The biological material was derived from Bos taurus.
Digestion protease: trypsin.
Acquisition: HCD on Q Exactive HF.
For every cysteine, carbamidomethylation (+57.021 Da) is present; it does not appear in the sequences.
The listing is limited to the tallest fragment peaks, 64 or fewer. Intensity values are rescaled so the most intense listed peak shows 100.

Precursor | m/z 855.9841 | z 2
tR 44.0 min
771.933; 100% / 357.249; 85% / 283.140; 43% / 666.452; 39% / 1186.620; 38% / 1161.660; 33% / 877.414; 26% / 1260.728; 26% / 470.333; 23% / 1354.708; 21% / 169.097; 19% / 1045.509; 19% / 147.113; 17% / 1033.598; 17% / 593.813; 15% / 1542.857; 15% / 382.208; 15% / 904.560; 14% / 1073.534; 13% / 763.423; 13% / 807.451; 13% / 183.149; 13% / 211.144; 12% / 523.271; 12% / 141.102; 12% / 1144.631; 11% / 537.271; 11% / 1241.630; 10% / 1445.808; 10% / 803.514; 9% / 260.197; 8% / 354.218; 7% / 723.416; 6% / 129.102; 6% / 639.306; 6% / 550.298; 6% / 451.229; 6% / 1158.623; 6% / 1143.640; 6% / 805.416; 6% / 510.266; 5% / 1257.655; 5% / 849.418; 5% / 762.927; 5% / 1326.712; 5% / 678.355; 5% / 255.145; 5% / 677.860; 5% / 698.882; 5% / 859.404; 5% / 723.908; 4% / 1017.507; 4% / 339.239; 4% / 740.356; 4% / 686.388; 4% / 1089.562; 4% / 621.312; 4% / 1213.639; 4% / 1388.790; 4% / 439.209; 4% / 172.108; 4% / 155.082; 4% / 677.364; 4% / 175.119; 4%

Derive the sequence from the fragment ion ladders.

The precursor at m/z 855.9841, charge 2+, has a neutral mass of 1709.954 Da.

Series: y; read from: C-terminus; start: water plus a proton (19.018):
y1 147.113: +128.095 = K
y2 260.197: +113.084 = L/I
y3 357.249: +97.052 = P
y4 470.333: +113.084 = L/I
y6 666.452: +196.119 = a gap that could be P + V
y7 803.514: +137.062 = H
y8 904.560: +101.046 = T
y9 1033.598: +129.038 = E
y10 1161.660: +128.062 = Q
y11 1260.728: +99.068 = V
y12 1388.790: +128.062 = Q
y13 1445.808: +57.018 = G
y14 1542.857: +97.049 = P
What is left from the last y ion to MH+: 168.10 = a gap that could be A + P

The b series goes from the N-terminus, and its starting value is a proton (1.007):
b2 169.097: +168.090 = a gap that could be A + P
b? 451.229: +282.132 = a stretch that the mass alone does not identify
b? 550.298: +99.069 = V
b? 678.355: +128.057 = Q
b? 1045.509: +367.154 = a stretch that the mass alone does not identify
b? 1241.630: +196.121 = a gap that could be P + V
b? 1354.708: +113.078 = L/I
Subtract the last b ion from the whole peptide (MH+, less water): 338.24 = a stretch that the mass alone does not identify

The steps fix <gap 168.090>PGQVQETH<gap 196.121>LPLK, where a mass stands for residues that they leave open. Read L as L or I.

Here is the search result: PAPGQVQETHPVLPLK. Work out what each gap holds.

- PA: calculated 168.090, observed 168.090
- PV: calculated 196.121, observed 196.121
The whole peptide comes to 1709.946 Da, against 1709.954 measured.

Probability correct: 99%
Peak annotations: 129.102 [y1-18], 141.102 [a2], 147.113 [y1], 155.082 [internal-PG], 169.097 [b2], 183.149 [internal-LP-28], 211.144 [internal-LP], 260.197 [y2], 283.140 [internal-PGQ], 339.239 [y3-18], 357.249 [y3], 382.208 [internal-PGQV], 451.229 [b5], 470.333 [y4], 510.266 [internal-PGQVQ], 550.298 [b6], 621.312 [b12^2], 639.306 [internal-PGQVQE], 666.452 [y6], 677.860 [b13^2], 678.355 [b7], 686.388 [y12-17^2], 762.927 [y14-18^2], 763.423 [y14-17^2], 771.933 [y14^2], 803.514 [y7], 807.451 [y15^2], 904.560 [y8], 1017.507 [a10], 1033.598 [y9], 1045.509 [b10], 1143.640 [y10-18], 1144.631 [y10-17], 1161.660 [y10], 1213.639 [a12], 1241.630 [b12], 1260.728 [y11], 1326.712 [a13], 1354.708 [b13], 1388.790 [y12], 1445.808 [y13], 1542.857 [y14]